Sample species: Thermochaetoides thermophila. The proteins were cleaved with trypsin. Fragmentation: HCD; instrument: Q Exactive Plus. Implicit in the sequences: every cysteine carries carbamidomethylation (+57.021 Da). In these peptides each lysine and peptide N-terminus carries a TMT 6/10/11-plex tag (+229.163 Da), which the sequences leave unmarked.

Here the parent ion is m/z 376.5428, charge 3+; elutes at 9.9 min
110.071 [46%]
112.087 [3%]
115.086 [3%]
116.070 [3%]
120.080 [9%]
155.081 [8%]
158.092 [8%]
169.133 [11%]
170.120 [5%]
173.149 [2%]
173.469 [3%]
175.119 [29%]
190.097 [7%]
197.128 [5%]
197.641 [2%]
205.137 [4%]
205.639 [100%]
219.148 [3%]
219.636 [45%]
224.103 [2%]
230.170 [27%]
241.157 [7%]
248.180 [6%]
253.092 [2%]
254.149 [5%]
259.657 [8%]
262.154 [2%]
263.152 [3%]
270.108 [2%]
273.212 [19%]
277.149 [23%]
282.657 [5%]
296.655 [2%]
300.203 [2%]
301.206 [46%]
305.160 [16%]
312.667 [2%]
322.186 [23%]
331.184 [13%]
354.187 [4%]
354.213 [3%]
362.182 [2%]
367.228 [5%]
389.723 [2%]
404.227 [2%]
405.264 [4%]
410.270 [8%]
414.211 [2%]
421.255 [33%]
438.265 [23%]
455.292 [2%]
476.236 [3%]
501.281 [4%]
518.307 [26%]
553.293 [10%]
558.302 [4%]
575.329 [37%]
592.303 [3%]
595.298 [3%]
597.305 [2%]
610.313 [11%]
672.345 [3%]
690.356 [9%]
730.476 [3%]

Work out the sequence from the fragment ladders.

The neutral mass is 1126.607 Da for the 3+ precursor at m/z 376.5428.

y-ion series, C-terminus onward, starting at 19.018 (water plus a proton):
y1 175.119: +156.101 = R
y2 322.186: +147.067 = F
y3 421.255: +99.069 = V
y4 518.307: +97.052 = P
y5 575.329: +57.022 = G
y6 690.356: +115.027 = D
From the final y ion to the whole peptide (MH+): 437.26 = a gap that fits A + H, after taking off the terminal +229.16 (order open)

The b series is read from the N-terminus and starts from a proton (1.007):
b1 301.206: +300.199 = A with the terminal +229.16
b2 438.265: +137.059 = H
b3 553.293: +115.028 = D
b4 610.313: +57.020 = G

So the match is AHDGPVFR, and its mass works out to 1126.609 Da.

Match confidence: high
Matched peaks: imm H = 110.071, imm R-NH3 = 112.087, imm F = 120.080, GP internal = 155.081, y1-NH3 = 158.092, PV-CO internal = 169.133, y1 = 175.119, PV internal = 197.128, b2 2+ = 219.636, whole tag = 230.170, HD internal = 253.092, GPV internal = 254.149, y4 2+ = 259.657, DGP internal = 270.108, a1 = 273.212, b3 2+ = 277.149, b4-H2O 2+ = 296.655, b1 = 301.206, y2-NH3 = 305.160, y2 = 322.186, b5 2+ = 354.187, y3-NH3 = 404.227, a2 = 410.270, y7 2+ = 414.211, y3 = 421.255, b2 = 438.265, y4-NH3 = 501.281, y4 = 518.307, b3 = 553.293, y5-NH3 = 558.302, y5 = 575.329, b4-H2O = 592.303, b4 = 610.313, y6-H2O = 672.345, y6 = 690.356